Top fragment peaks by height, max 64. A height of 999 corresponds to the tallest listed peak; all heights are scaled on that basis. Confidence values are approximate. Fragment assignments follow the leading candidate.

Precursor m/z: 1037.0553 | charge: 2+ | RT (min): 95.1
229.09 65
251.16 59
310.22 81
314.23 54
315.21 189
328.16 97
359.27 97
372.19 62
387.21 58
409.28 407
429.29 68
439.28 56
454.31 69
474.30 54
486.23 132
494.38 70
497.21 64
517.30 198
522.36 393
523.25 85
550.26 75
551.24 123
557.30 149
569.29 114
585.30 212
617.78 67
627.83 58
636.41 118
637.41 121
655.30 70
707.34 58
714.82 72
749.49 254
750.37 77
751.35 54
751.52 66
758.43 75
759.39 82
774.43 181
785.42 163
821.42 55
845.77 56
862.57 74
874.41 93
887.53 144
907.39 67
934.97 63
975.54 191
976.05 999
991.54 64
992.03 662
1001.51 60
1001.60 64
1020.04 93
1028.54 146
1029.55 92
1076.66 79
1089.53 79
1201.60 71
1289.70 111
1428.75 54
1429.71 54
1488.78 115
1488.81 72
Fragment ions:
mz,ion
315.21,y(3)
517.30,y(5)
774.43,y(8)
887.53,y(9)
1488.81,y(14)
328.16,b(3)
585.30,b(6)
785.42,b(8)
655.30,b(7)-NH3
1028.54,p-NH3^2
Sequences that fit:
  VNNSGISLC[+71.0371]NLISAVTTPAK | probable
Mods: propionamide on C9; Formula: C88H153N25O30S; Calculated mass: 2072.0936 Da; Precursor mass error: +1.2 ppm; Intensity explained: 18%; Backbone bonds with an ion: 7 of 19; Measured neutral mass: 2072.096 Da; Order not shown by the fragments: V1-N3, S4-I6, S7-L8, C9-L11, S13-V15, P18-K20

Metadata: Organism: Homo sapiens. Sample conditions: material: cerebral cortex; clinical group: chronic traumatic encephalopathy; extract: sarkosyl-insoluble fraction. The digest was prepared with trypsin. Analysis was carried out on timsTOF Pro.